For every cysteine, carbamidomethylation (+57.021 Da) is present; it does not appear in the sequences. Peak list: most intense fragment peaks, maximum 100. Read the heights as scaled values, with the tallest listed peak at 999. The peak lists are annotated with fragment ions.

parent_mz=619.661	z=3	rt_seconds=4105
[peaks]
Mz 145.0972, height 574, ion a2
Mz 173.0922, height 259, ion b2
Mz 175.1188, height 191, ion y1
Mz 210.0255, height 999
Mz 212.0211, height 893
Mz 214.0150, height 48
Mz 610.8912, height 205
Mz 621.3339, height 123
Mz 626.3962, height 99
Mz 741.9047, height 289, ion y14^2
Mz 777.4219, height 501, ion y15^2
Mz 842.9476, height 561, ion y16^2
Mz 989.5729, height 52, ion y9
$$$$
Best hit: TAMAGEGHIKTGTLNTVR (prob. 90%)
Modified residues: none
Chemical formula: C77H133N25O26S
Calculated mass: 1855.9574 Da
Explained intensity: 51%
Bond coverage: 5 of 17
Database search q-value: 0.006
Observed mass: 1855.961 Da
Order not fixed by the main ion series: T1-A2, G5-I9, K10-V17

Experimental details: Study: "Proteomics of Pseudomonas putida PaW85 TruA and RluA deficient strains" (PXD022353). Organism: Pseudomonas putida KT2440. Sample conditions: strain: PaW85 (KT2440 isogenic); material: whole cells; genotype: truA deletion; medium: M9 glucose + casamino acids; time: mid-log phase. Digestion protease: trypsin. Instrument for these spectra: LTQ Orbitrap XL.